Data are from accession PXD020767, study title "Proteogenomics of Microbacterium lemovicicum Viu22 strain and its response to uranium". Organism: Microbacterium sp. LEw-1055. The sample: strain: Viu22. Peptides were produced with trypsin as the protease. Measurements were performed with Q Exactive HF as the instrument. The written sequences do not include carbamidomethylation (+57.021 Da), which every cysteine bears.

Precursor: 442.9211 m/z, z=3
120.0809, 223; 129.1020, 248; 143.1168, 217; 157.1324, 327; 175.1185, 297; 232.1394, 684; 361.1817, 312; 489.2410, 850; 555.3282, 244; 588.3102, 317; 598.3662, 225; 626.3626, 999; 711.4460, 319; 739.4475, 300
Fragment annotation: {"b6": 626.3626, "y4": 489.2410, "y2": 232.1394, "a7": 711.4460, "y5": 588.3102, "y3": 361.1817, "b7": 739.4475, "y1": 175.1185, "b5": 555.3282, "a6": 598.3662}
Leading candidate: IRDAVALVQEGR [99%]
Formula: C56H99N19O18
Precursor error: -0.1 ppm
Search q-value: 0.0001